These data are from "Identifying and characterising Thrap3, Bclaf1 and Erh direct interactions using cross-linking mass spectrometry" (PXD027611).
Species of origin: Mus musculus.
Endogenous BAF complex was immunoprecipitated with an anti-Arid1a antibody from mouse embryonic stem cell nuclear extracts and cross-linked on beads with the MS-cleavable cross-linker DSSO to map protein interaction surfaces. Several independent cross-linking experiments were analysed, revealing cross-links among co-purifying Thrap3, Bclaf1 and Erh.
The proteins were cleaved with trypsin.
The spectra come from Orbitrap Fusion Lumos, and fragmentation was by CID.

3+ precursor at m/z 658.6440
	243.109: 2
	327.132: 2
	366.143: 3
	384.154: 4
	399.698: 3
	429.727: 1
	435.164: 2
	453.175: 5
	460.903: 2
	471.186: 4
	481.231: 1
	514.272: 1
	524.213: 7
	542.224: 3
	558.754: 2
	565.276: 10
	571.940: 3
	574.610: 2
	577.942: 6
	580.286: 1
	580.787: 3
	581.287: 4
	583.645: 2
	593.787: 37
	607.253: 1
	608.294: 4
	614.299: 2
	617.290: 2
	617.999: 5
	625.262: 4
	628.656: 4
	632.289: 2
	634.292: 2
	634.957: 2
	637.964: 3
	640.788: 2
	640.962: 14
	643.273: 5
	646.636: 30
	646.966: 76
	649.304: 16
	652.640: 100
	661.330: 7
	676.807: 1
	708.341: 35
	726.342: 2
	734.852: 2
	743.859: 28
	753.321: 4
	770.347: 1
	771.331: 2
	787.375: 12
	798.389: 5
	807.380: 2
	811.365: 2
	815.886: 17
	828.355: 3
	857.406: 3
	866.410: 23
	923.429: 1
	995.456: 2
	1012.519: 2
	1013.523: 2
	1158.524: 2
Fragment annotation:
mz,ion
661.330,y6
798.389,y7 +H
399.698,y7^2
481.231,y8^2 +Y
565.276,y10^2 +PA
593.787,y11^2 +G
708.341,y13^2 +TQ
743.859,y14^2 +A
787.375,y15^2 +S
815.886,y16^2 +G
866.410,y17^2 +T
577.942,y17^3
923.429,y18^2 +N
243.109,b2 +QN
649.304,y12-17^2
734.852,y14-18^2
807.380,y16-17^2
857.406,y17-18^2
327.132,b3-17
384.154,b4-17
471.186,b5-17
542.224,b6-17
643.273,b7-17
770.347,b8-18
771.331,b8-17
828.355,b9-17
995.456,b11-18
1158.524,b12-18
676.807,b14-18^2
726.342,b15-18^2
652.640,parent-18^3
Sequence: QNTGSATQGPAYHGVNRTD - 99%
Calculated monoisotopic mass: 1972.8987 Da | Precursor mass error: +5.8 ppm | Explained intensity: 63% | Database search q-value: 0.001 | From protein: AT-rich interactive domain-containing protein 1A (Arid1a, A2BH40) | Protein positions: 1513-1531 | Organism: Mus musculus | Precursor neutral mass: 1972.910 Da | Stretches of unproven order: T7-Q8, P10-A11, G14-D19